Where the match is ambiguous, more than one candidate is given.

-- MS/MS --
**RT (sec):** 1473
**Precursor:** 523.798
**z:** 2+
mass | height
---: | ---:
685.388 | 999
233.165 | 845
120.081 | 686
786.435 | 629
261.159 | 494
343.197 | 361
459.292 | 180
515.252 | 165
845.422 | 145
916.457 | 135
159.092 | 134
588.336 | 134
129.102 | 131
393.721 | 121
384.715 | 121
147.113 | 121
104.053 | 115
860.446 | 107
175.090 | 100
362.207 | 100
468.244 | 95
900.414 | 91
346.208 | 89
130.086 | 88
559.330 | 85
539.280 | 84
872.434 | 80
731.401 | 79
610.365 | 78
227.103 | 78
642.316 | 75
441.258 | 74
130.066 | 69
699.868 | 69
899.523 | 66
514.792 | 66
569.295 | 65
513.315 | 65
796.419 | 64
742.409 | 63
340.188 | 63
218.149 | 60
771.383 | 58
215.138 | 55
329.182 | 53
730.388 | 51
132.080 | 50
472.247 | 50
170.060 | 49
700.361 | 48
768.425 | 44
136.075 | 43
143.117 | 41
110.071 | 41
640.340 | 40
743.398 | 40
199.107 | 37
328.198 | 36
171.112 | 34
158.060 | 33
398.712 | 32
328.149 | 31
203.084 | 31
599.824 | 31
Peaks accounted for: 147.113 y1, 218.149 y2, 346.208 y3, 459.292 y4, 588.336 y5, 685.388 y6, 343.197 y6++, 786.435 y7, 393.721 y7++, 899.523 y8, 261.159 b2, 362.207 b3, 129.102 y1-H2O, 130.086 y1-NH3, 328.198 y3-H2O, 329.182 y3-NH3, 768.425 y7-H2O, 384.715 y7-H2O++, 233.165 a2, 514.792 precursor-H2O++, 171.112 internal TP-CO, 199.107 internal TP, 215.138 internal LT, 227.103 internal PE, 328.149 internal TPE, 340.188 internal PEL, 468.244 internal PELQ, 539.280 internal PELQA, 120.081 imm(F)
First choice: FLTPELQAK
Certainty: 0.99
Molecular formula: C49H79N11O14
Calculated monoisotopic mass: 1045.5808 Da
Backbone bonds with an ion: 8 of 8
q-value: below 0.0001
Protein's organism: Akkermansia muciniphila
Neutral mass: 1045.581 Da

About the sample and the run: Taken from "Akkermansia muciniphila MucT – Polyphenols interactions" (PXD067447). Organism(s): Akkermansia muciniphila ATCC BAA-835. Enzyme used for proteolysis: trypsin. Tandem mass spectra were obtained on Orbitrap Exploris 480 by means of HCD fragmentation.